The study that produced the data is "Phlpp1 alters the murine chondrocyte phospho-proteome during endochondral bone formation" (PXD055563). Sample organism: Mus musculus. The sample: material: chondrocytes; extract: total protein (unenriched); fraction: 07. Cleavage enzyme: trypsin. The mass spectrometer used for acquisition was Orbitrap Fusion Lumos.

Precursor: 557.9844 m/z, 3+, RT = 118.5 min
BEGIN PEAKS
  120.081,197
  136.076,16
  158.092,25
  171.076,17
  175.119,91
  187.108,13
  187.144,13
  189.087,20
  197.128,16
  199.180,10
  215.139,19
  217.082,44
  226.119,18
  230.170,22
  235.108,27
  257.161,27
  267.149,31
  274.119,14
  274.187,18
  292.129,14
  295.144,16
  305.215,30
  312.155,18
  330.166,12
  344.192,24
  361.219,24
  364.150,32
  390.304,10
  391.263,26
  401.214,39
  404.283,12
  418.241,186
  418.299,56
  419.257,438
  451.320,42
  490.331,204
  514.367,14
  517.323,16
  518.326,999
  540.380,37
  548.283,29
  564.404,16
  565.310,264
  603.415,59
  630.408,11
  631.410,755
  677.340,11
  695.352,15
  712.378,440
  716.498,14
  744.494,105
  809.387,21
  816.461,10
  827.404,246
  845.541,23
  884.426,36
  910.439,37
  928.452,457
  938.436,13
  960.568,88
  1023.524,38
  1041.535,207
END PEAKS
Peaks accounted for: [(175.12, "y1"), (274.19, "y2"), (361.22, "y3"), (418.24, "y4"), (565.31, "y5"), (712.38, "y6"), (827.40, "y7"), (928.45, "y8"), (1041.54, "y9"), (419.26, "b1"), (518.33, "b2"), (631.41, "b3"), (744.49, "b4"), (845.54, "b5"), (960.57, "b6"), (158.09, "y1-NH3"), (257.16, "y2-NH3"), (344.19, "y3-NH3"), (401.21, "y4-NH3"), (548.28, "y5-NH3"), (695.35, "y6-NH3"), (809.39, "y7-H2O"), (910.44, "y8-H2O"), (1023.52, "y9-H2O"), (391.26, "a1"), (490.33, "a2"), (603.42, "a3"), (716.50, "a4"), (187.11, "internal SV"), (187.14, "internal IT-CO"), (189.09, "internal TD-CO"), (197.13, "internal IT-H2O"), (215.14, "internal IT"), (217.08, "internal TD"), (267.15, "internal FF-CO"), (274.12, "internal FGS-H2O"), (292.13, "internal FGS"), (295.14, "internal FF"), (312.16, "internal ITD-H2O"), (330.17, "internal ITD"), (364.15, "internal TDF"), (120.08, "F immonium"), (305.22, "cleaved tag")]
Best hit: (tmtpro)-NVLITDFFGSVR
Chance of being right: 0.99
PTMs: a TMTpro tag on the N-terminus
Formula: C71[13C]7H123N17[15N]2O21
Mass error: -0.2 ppm
Intensity explained: 93%
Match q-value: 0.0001
Organism: Mus musculus
Residues the ladder does not order: none